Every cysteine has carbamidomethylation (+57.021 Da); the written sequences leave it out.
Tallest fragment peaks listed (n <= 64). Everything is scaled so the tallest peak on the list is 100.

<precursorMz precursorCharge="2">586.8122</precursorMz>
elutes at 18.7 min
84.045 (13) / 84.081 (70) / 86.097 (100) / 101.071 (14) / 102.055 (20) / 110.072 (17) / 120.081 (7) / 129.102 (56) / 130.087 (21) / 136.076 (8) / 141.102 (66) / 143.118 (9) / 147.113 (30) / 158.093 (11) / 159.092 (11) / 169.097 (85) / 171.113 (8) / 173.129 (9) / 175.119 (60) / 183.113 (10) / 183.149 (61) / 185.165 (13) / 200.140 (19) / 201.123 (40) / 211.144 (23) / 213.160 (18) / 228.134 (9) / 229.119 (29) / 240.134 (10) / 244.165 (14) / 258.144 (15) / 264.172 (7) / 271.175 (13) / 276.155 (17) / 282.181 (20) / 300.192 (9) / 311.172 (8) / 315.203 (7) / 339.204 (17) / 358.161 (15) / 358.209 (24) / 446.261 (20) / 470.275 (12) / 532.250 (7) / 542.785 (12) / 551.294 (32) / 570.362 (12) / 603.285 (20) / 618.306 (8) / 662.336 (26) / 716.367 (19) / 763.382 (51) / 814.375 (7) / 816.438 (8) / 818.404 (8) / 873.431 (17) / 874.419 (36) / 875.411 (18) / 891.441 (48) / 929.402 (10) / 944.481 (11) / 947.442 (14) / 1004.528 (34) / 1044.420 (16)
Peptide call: APIQTSEGLEK - 99%
Mods: none
Formula: C50H85N13O19
Precursor mass error: +1.2 ppm
Share of listed intensity explained: 64%
Bond coverage: 8 of 10
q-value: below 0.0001
Order taken from the database: S6-E7, G8-L9
Peak annotations: y1 147.11 | y2 276.16 | y4 446.26 | y6 662.34 | y7 763.38 | y8 891.44 | y9 1004.53 | y10²⁺ 551.29 | b2 169.10 | b3 282.18 | y1-H2O 129.10 | y1-NH3 130.09 | y2-H2O 258.14 | y8-H2O 873.43 | y8-NH3 874.42 | y10-NH3²⁺ 542.79 | b3-H2O 264.17 | a2 141.10 | internal GL-CO 143.12 | internal GL 171.11 | internal PI-CO 183.15 | internal PI 211.14 | internal PIQ 339.20 | imm. E-H2O 84.05 | imm. K-NH3 84.08 | imm. L/I 86.10 | imm. Q 101.07 | imm. E 102.06

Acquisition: Proteins were cut into peptides with trypsin. MS/MS fragmentation: HCD.